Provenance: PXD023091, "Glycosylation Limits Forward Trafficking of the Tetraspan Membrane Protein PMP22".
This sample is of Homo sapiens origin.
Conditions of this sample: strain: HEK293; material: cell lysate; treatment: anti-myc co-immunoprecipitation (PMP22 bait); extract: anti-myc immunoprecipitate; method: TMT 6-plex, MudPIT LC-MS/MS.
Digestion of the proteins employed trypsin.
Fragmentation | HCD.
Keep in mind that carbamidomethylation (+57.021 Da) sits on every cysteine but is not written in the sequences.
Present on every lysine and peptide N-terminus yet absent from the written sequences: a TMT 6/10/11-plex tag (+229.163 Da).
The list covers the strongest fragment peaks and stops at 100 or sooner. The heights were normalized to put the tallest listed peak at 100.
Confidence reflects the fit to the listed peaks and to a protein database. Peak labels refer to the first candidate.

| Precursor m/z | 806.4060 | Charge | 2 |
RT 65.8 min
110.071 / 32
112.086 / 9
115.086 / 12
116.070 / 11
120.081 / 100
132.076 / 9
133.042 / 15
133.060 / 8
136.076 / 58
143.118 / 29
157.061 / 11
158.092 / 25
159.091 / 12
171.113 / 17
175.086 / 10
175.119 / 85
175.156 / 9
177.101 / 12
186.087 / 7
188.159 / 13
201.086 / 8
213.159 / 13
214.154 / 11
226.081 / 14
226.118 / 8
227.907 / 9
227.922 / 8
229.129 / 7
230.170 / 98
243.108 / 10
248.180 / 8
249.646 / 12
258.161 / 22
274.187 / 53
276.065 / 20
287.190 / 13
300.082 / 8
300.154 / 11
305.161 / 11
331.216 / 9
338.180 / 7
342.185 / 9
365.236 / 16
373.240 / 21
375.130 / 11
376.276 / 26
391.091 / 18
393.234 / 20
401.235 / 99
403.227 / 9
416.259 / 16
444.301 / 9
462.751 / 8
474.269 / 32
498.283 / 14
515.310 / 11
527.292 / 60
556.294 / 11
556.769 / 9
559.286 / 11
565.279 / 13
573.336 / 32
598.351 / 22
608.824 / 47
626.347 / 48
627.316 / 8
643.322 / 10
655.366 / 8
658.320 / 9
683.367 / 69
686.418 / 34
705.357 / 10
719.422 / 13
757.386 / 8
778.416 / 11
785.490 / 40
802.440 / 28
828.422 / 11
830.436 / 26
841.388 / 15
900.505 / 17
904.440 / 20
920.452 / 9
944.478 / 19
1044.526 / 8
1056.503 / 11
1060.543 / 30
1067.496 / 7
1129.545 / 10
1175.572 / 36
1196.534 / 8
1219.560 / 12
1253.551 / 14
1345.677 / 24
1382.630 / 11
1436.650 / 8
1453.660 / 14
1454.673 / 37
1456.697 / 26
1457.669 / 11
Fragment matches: 175.119 [y1 +R], 416.259 [y4 +GIA], 1056.503 [y9], 1219.560 [y10 +Y], 393.234 [b1 +Y], 556.294 [b2 +Y], 643.322 [b3 +S], 904.440 [b5 +FN], 1067.496 [b6 +Y], 1196.534 [b7 +E], 1253.551 [b8 +G], 158.092 [y1-NH3], 229.129 [y2-NH3], 527.292 [y5-H2O], 365.236 [a1], 300.154 [int EGI], 112.086 [imm(R-NH3)], 120.081 [imm(F)], 136.076 [imm(Y)], 230.170 [whole tag]
Candidate: YYSFNYEGIAR
ID confidence: 99%
Competing matches: none close
Mods: only the fixed ones; Share of listed intensity explained: 29%; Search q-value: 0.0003; From protein: Ectonucleotide pyrophosphatase/phosphodiesterase family member 1 (ENPP1, P22413); Protein positions: 466-476; Organism: Homo sapiens; Observed mass: 1610.797 Da